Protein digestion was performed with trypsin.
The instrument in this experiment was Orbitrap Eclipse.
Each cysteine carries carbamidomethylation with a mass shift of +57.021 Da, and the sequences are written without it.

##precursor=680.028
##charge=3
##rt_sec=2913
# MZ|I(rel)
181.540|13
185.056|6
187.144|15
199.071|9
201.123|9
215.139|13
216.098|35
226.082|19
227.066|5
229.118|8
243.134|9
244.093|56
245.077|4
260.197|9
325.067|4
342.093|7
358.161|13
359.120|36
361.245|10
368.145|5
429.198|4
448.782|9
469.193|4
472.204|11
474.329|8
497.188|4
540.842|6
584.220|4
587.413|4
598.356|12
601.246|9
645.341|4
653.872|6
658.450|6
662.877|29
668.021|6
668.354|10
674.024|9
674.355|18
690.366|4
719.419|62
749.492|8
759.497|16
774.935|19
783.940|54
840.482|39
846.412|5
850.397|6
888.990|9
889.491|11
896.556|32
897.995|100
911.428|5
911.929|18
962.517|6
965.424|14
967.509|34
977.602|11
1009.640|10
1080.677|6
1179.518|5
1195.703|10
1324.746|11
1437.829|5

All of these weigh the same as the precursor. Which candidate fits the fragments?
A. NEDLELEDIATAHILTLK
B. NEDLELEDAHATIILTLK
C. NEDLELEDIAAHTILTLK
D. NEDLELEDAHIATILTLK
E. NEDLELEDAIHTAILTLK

Option E: NEDLELEDAIHTAILTLK.

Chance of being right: 0.99
Peak identities:
- 260.197: y2
- 361.245: y3
- 474.329: y4
- 587.413: y5
- 658.450: y6
- 759.497: y7
- 896.556: y8
- 448.782: y8^2
- 1009.640: y9
- 1080.677: y10
- 540.842: y10^2
- 1195.703: y11
- 598.356: y11^2
- 1324.746: y12
- 662.877: y12^2
- 1437.829: y13
- 719.419: y13^2
- 783.940: y14^2
- 840.482: y15^2
- 897.995: y16^2
- 962.517: y17^2
- 244.093: b2
- 359.120: b3
- 472.204: b4
- 601.246: b5
- 653.872: y12-H2O^2
- 774.935: y14-H2O^2
- 888.990: y16-H2O^2
- 889.491: y16-NH3^2
- 226.082: b2-H2O
- 227.066: b2-NH3
- 342.093: b3-NH3
- 584.220: b5-NH3
- 216.098: a2
- 674.024: precursor-H2O^3
- 674.355: precursor-NH3^3
- 187.144: internal LT-CO
- 201.123: internal DL-CO
- 215.139: internal LT
- 229.118: internal DL
- 243.134: internal LE
- 245.077: internal ED
- 358.161: internal EDL
- 429.198: internal LEDA